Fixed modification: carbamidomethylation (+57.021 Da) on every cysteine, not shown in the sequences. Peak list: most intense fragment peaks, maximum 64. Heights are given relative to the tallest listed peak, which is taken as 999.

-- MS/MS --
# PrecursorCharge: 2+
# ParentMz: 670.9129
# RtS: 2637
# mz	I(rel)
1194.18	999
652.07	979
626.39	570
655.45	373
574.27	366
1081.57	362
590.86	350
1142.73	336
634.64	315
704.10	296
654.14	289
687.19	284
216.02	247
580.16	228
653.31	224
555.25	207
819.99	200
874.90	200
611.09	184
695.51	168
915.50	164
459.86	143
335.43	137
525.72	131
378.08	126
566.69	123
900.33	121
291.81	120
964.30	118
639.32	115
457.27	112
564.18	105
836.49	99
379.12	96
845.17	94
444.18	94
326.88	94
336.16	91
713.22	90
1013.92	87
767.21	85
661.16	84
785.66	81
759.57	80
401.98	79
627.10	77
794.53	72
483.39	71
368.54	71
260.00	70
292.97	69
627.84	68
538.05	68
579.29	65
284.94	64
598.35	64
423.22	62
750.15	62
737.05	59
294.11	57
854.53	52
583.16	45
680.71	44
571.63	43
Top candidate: VVELNVLSQVIK 0.99
Modifications: none; Chemical formula: C61H109N15O18; Theoretical neutral mass: 1339.8075 Da; Mass error: +2.8 ppm; Share of listed intensity explained: 22%; Backbone bonds with an ion: 7 of 11; From protein: Cell fate regulator YaaT (PSP1 superfamily) (C8U37_11617, A0A2T5IFQ9); Species: Trichococcus patagoniensis
Interpreted peaks: 260.00 y2, 423.22 b4-H2O, 538.05 b5-NH3, 555.25 b5, 571.63 y10^2, 574.27 y5, 654.14 b6, 687.19 y6, 767.21 b7, 836.49 b8-H2O, 854.53 b8, 900.33 y8, 1081.57 b10, 1142.73 y10

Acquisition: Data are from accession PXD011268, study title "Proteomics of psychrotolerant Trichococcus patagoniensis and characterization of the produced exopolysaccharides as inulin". Sample organism: Trichococcus patagoniensis. The study examines cold adaptation in the psychrotolerant bacterium Trichococcus patagoniensis, which grows best at 30 °C but can grow below 0 °C and produces exopolysaccharide in the cold. Proteomes of cells grown at 0 °C and 30 °C were compared in quadruplicate cultures. Each sample was split into 4 gel slices, and the exopolysaccharide was characterised. Sample conditions: strain: DSM 18806T; material: cells; treatment: growth at 30 °C; extract: French press lysate, in-gel tryptic digest; fraction: gel slice c. The peptides come from proteins digested with trypsin. The mass spectrometer used was LTQ Orbitrap, with CID as the fragmentation method. Fragment tolerance: 0.5 m/z.